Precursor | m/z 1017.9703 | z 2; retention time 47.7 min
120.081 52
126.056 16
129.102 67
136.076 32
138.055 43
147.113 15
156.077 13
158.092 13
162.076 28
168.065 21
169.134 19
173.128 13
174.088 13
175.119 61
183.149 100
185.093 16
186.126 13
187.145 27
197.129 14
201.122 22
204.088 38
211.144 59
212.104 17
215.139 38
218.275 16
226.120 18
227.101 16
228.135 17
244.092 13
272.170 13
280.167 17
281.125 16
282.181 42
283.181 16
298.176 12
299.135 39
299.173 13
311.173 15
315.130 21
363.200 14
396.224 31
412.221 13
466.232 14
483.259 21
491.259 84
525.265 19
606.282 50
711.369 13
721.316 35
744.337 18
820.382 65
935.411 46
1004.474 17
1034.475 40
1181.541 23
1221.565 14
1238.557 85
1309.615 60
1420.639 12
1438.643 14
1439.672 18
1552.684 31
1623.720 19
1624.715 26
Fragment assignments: 183.149 -> int(PL-CO); 1238.557 -> y11; 491.259 -> y4; 820.382 -> y7; 175.119 -> y1; 1309.615 -> y12; 211.144 -> int(PL); 120.081 -> imm(F); 606.282 -> y5; 935.411 -> y8; 282.181 -> int(PLA); 1034.475 -> y9; 299.135 -> b3; 721.316 -> y6; 396.224 -> int(PLAN); 1552.684 -> y14; 1624.715 -> y15 13C; 1181.541 -> y10; 483.259 -> b5; 315.130 -> int(ANE); 525.265 -> int(PLANE); 1623.720 -> y15; 280.167 -> int(SPL-H2O); 281.125 -> b3-H2O; 185.093 -> int(SP); 466.232 -> b5-NH3; 1438.643 -> y13; 158.092 -> y1-NH3; 244.092 -> int(NE); 299.173 -> int(LAN); 412.221 -> b4; 174.088 -> a2; 298.176 -> int(SPL); 1420.639 -> y13-H2O
Peptide candidates: {"NSPLANEAGFVDVDDNTTR": "very high, 99%"}
Formula: C84H131N25O34
Calculated mass: 2033.9290 Da
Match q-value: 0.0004
Precursor neutral mass: 2033.926 Da

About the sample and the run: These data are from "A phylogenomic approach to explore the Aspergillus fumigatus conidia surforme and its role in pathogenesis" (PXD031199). Trypsin shaving of the conidial surface of four Aspergillus species (A. fumigatus, A. fischeri, A. oerlinghausenensis, A. lentulus) in resting and swollen (4 h germinated) conidia. The aim is to find surface proteins unique to A. fumigatus. Three biological replicates per species. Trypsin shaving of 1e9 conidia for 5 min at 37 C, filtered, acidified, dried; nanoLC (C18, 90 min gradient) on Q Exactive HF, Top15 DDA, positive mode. Sample details: material: conidial surface peptides (trypsin shaving); medium: potato dextrose agar. Enzymatic digestion was performed using trypsin. Which instrument? Q Exactive HF.